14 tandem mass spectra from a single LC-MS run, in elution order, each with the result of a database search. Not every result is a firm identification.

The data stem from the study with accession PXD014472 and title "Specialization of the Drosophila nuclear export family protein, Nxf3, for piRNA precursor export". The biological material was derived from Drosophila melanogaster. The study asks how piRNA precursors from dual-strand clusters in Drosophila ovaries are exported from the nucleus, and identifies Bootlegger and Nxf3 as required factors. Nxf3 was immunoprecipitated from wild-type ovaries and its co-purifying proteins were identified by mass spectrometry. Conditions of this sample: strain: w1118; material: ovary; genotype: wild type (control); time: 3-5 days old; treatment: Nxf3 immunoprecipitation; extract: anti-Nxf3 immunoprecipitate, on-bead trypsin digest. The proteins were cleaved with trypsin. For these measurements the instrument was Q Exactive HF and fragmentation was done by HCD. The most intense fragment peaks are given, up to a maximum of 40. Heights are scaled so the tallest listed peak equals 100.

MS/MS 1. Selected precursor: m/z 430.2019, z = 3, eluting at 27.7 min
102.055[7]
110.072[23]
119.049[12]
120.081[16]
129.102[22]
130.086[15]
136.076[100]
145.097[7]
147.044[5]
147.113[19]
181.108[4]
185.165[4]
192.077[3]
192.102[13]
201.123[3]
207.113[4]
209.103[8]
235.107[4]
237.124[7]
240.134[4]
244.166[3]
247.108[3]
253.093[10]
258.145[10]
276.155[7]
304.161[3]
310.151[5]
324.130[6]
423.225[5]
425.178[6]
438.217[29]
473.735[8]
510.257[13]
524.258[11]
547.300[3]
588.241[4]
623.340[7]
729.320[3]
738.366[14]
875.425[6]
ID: unknown

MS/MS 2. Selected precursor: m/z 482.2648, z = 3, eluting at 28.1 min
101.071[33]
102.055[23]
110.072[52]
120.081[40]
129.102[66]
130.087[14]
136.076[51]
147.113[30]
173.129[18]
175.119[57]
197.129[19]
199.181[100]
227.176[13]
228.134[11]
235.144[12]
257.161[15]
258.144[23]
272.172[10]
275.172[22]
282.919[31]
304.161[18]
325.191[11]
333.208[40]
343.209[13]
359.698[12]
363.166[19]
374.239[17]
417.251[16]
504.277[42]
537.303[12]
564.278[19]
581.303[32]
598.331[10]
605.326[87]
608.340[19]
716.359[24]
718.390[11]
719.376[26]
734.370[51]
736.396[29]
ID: QLKNNLETSIER (prob. 0.99)
Chemical formula: C60H105N19O22 | Monoisotopic mass: 1443.7682 Da | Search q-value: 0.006
Explained peaks:
  101.071 a1
  102.055 E immonium
  175.119 y1
  304.161 y2
  504.277 y4
  581.303 b5-NH3
  598.331 b5
  605.326 y5
  716.359 y6-H2O
  734.370 y6

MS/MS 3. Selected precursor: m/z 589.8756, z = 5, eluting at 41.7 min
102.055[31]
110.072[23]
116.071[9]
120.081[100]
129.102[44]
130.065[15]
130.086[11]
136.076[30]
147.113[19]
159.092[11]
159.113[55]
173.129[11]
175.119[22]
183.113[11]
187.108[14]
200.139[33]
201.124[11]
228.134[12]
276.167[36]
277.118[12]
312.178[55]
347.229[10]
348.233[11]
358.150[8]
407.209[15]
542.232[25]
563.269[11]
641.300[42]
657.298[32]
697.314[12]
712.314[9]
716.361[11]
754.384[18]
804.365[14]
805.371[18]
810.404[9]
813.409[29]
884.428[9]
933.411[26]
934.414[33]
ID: no peptide assigned

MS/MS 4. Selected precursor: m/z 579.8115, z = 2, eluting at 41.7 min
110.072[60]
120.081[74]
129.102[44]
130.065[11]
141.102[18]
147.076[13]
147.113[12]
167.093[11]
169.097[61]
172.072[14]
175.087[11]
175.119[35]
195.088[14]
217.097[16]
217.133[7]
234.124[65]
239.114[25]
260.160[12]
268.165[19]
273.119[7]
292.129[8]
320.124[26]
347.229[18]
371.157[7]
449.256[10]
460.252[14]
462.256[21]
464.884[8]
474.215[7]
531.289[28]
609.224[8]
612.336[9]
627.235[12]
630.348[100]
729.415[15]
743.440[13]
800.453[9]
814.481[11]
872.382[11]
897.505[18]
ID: unidentified

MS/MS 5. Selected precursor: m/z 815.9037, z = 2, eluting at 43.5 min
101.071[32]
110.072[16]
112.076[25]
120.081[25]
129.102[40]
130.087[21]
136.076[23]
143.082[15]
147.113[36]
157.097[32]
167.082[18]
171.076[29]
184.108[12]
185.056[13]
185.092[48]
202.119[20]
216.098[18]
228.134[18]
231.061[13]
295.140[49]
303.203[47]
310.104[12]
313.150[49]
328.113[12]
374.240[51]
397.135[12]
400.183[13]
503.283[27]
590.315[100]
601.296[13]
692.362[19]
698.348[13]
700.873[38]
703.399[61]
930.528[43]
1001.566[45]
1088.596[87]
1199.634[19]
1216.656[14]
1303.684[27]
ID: unknown

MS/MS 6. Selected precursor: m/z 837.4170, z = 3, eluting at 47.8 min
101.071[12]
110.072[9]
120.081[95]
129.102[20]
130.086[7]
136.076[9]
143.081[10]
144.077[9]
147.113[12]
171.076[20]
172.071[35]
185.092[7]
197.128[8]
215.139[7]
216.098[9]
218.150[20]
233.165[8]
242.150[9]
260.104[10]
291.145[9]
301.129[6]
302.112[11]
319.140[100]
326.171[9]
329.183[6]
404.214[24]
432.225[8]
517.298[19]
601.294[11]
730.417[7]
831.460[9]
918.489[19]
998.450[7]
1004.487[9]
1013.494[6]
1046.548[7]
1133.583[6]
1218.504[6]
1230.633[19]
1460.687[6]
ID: not identified

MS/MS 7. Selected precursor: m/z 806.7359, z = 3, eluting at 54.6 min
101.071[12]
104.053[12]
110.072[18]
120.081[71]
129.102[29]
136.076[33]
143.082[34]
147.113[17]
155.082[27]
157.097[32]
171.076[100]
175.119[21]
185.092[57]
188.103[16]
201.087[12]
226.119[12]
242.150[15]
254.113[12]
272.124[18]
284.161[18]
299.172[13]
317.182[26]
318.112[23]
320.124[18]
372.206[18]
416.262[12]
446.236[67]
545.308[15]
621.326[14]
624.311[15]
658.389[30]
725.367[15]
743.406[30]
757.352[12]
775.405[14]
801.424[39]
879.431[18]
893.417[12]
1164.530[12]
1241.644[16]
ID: no confident match

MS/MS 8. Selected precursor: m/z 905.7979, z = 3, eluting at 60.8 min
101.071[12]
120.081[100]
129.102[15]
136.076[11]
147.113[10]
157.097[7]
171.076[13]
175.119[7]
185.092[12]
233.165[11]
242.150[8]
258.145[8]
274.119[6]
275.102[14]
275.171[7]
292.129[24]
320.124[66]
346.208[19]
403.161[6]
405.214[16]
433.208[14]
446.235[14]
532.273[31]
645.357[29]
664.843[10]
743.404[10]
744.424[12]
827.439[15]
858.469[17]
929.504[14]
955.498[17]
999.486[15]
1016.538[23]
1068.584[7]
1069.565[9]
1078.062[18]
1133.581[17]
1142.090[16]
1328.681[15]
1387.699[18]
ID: unknown

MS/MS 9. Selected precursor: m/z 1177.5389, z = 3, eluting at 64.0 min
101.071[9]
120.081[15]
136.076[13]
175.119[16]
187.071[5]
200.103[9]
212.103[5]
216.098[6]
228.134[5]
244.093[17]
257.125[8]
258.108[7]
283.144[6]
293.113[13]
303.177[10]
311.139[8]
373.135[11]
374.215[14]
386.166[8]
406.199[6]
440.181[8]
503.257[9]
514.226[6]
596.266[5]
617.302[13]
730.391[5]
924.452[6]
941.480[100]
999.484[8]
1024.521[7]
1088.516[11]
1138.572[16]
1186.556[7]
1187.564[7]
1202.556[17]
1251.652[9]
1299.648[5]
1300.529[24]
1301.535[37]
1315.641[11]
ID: unknown

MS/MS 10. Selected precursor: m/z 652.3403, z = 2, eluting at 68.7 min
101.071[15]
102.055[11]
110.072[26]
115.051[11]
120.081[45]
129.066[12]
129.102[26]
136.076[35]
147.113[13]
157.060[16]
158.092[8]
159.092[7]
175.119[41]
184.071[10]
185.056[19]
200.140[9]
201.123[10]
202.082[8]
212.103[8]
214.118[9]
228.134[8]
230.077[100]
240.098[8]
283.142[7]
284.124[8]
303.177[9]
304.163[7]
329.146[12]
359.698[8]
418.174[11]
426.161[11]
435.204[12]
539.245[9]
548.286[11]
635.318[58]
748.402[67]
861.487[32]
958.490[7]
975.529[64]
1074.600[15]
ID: no reliable match

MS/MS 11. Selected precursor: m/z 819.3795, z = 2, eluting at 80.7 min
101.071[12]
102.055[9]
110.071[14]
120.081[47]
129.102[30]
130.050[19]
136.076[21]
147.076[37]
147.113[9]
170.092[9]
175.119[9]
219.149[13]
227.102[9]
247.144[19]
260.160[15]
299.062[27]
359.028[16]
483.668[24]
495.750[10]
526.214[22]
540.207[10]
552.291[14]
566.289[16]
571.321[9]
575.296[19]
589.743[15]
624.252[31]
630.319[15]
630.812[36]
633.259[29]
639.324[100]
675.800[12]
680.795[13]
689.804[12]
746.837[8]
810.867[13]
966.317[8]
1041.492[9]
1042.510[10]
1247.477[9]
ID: no reliable match

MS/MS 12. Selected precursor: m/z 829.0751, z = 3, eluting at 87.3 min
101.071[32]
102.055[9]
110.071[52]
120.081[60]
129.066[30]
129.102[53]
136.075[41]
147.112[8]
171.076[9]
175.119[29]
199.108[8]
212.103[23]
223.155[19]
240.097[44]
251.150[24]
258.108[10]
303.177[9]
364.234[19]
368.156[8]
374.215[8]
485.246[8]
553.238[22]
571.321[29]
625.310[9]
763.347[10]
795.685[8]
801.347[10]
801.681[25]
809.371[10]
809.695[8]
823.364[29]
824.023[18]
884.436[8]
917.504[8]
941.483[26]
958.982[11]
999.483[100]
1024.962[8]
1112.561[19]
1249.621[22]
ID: unassigned

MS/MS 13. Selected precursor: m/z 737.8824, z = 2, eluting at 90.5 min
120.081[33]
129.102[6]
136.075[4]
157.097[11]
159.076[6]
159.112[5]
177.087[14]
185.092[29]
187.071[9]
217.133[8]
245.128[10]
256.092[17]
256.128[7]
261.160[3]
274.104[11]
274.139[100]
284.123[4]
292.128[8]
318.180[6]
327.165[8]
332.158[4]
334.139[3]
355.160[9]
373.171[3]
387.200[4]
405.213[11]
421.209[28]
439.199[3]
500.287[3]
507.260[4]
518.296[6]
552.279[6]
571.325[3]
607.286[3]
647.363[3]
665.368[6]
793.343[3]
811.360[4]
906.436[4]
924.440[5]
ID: unassigned

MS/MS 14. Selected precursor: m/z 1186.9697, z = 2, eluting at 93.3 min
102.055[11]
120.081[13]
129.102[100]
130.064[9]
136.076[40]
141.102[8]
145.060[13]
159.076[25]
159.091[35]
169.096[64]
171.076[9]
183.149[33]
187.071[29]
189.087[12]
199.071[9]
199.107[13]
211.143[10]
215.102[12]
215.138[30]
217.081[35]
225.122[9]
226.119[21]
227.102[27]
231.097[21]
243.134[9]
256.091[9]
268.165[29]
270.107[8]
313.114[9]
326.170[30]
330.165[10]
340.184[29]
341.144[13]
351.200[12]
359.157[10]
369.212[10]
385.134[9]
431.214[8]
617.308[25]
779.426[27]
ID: no confident match